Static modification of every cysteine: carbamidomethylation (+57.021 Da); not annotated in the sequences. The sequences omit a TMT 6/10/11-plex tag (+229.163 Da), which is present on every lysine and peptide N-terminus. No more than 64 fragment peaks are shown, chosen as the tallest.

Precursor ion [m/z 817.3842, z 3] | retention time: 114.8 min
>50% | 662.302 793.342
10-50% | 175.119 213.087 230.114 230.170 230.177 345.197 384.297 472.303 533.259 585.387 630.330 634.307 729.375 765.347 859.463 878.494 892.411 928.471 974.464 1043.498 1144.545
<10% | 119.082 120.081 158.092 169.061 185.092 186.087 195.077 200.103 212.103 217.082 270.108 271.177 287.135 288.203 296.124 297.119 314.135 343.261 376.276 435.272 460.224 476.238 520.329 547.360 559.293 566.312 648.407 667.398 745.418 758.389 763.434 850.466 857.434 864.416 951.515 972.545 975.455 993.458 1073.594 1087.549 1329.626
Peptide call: DMGEMVTQGQTDAQYMFLR - 0.99
Elemental formula: C101[13C]4H165N26[15N]O34S3
Calculated mass: 2449.1279 Da
Explained intensity: 64%
Backbone bonds with an ion: 17 of 18
Source protein: Spectrin beta chain, non-erythrocytic 1 (SPTBN1, Q01082)
Residues: 1123-1141
Neutral mass: 2449.131 Da
Order not shown by the fragments: G9-Q10
Assignments:
imm F: 120.081
y1-NH3: 158.092
y1: 175.119
int(QG): 186.087
int(AQ): 200.103
int(TQ-H2O): 212.103
int(TD): 217.082
int(TQ): 230.114
whole tag: 230.170
y2-NH3: 271.177
int(TQG): 287.135
y2: 288.203
b1: 345.197
y3: 435.272
int(MVTQ): 460.224
b2: 476.238
b3: 533.259
y4: 566.312
a4: 634.307
b4: 662.302
y5: 729.375
a5: 765.347
b5: 793.342
y6: 857.434
a6: 864.416
b6: 892.411
y7: 928.471
b7-H2O: 975.455
b7: 993.458
y8: 1043.498
y9: 1144.545
y11: 1329.626

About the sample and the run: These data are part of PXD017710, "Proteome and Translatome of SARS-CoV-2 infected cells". organism=Homo sapiens. The sample: run type: fraction series; material: cells; fraction: 4. Protease: trypsin. Mass spectrometer Q Exactive HF, fragmentation HCD.